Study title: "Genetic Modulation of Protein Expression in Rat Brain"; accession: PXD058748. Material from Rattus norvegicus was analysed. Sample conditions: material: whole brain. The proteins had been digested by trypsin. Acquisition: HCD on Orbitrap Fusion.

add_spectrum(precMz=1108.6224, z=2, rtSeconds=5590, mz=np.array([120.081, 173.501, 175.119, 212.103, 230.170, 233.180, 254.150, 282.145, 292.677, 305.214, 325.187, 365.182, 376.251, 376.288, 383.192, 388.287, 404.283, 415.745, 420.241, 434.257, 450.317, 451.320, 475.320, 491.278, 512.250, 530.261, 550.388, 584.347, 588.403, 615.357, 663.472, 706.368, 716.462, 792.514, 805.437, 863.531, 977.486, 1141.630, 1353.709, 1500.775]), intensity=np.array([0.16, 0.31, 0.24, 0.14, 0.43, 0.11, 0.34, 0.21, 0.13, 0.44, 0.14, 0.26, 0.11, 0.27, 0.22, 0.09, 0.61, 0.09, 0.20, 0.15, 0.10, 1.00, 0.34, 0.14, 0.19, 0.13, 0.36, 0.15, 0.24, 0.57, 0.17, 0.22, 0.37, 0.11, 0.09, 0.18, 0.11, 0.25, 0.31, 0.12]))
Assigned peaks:
y1 +R 175.12
y7 615.36
y12 1141.63
y14 +PD 1353.71
y15 +F 1500.78
b1 +(tmtpro)-V 404.28
b2 +A 475.32
b3 +L 588.40
b4 +Q 716.46
b5 +F 863.53
a1 376.29
F immonium 120.08
tag ion 305.21
Candidate: (tmtpro)-VALQFPDQLLGDAGAVAAR
Reliability: fairly confident
Could also be: none found
Mods: a TMTpro tag on the N-terminus
Monoisotopic mass: 2215.2286 Da
Error: +0.8 ppm
Backbone bonds with an ion: 8 of 18
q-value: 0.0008
Species: Rattus norvegicus
Order not fixed by the main ion series: P6-D7, Q8-D12, A13-A18